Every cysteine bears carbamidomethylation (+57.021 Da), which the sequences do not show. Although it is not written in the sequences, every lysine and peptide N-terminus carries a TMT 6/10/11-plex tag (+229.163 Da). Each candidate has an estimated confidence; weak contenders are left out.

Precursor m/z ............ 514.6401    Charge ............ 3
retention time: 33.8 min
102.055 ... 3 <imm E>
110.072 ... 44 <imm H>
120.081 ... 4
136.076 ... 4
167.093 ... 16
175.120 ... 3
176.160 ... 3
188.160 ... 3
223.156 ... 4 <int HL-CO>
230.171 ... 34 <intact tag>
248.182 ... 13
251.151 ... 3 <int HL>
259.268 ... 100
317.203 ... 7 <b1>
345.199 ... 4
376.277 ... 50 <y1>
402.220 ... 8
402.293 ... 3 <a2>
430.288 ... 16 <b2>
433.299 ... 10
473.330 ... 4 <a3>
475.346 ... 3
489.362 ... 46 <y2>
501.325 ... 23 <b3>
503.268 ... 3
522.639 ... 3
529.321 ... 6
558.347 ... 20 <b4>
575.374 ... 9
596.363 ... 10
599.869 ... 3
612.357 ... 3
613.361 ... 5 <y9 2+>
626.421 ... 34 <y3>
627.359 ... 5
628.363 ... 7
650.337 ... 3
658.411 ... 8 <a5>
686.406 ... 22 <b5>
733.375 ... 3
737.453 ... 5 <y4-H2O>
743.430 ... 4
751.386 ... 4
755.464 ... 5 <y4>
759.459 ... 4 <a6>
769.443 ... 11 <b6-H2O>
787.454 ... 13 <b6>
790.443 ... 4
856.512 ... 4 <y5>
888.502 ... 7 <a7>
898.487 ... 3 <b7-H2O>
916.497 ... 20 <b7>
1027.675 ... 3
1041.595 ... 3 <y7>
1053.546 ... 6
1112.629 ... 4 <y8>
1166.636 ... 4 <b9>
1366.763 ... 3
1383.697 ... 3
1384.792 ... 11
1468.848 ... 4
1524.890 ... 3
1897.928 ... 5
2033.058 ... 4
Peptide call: SIAGQTEHLK
Estimated probability: 99%
PTMs: only the fixed ones; Molecular formula: C62[13C]8H118N16[15N]2O20; Monoisotopic mass: 1540.8979 Da; Explained intensity: 59%; Bonds covered: 9 of 9; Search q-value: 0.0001; Protein: Sensor protein BceS (bceS, O35044); Location: 93-102; Protein's organism: Bacillus subtilis; Observed mass: 1540.898 Da

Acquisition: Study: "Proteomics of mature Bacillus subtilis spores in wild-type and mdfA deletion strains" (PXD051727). The sample analysed here came from Bacillus subtilis PY79. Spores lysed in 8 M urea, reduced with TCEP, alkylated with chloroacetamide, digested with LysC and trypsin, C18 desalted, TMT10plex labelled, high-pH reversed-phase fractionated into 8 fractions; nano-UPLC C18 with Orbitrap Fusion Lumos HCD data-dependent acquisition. Sample conditions: strain: PY79; material: mature spores; extract: high pH reversed-phase peptide fraction; fraction: 4. Digested with trypsin.